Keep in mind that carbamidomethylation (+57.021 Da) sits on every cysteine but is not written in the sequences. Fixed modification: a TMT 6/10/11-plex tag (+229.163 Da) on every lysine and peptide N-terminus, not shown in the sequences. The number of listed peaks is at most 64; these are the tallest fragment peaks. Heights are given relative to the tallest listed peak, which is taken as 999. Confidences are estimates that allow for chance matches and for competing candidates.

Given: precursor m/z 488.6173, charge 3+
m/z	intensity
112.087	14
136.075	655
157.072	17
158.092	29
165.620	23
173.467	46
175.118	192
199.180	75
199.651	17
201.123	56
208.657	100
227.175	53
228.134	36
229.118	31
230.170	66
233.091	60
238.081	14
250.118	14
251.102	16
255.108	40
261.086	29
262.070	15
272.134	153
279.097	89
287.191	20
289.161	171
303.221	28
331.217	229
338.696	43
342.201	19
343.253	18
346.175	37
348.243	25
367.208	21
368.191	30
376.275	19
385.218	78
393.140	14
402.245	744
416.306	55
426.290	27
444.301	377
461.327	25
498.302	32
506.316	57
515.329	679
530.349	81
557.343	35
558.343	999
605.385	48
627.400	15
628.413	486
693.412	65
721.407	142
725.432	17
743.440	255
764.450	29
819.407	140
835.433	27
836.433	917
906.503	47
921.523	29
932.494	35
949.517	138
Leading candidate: TINYDLLLNR
Estimated probability: 99%
Molecular formula: C63[13C]4H111N16[15N]O19 | Explained intensity: 90% | Source protein: Initiation factor 2 beta-like protein (CTHT_0051270, G0SDC3) | Location: 185-194 | Taxon: Chaetomium thermophilum | Measured neutral mass: 1462.830 Da | Order not fixed by the main ion series: none
Matched peaks:
112.087  immonium R-NH3
136.075  immonium Y
158.092  y1-NH3+
175.118  y1+
199.180  internal LL-CO
201.123  internal DL-CO
227.175  internal LL
228.134  internal IN
229.118  internal DL
230.170  whole tag
251.102  internal YD-CO
272.134  y2-NH3+
279.097  internal YD
289.161  y2+
303.221  a1+
331.217  b1+
342.201  internal DLL
385.218  y3-NH3+
393.140  internal NYD
402.245  y3+
416.306  a2+
426.290  b2-H2O+
444.301  b2+
498.302  y4-NH3+
515.329  y4+
530.349  a3+
558.343  b3+
628.413  y5+
693.412  a4+
721.407  b4+
725.432  y6-H2O+
743.440  y6+
819.407  b5-NH3+
836.433  b5+
906.503  y7+
921.523  a6+
932.494  b6-NH3+
949.517  b6+

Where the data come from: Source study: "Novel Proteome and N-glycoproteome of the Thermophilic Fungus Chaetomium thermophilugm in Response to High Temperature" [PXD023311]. Taxonomy: Thermochaetoides thermophila. The sample: strain: CGMCC 3.17990; material: mycelium; medium: CCM medium; time: 3 days growth; temperature: 30, 50 and 55 °C mixed in one TMT set; fraction: 17. Proteins were digested with trypsin. Spectra were recorded on Q Exactive Plus using HCD fragmentation.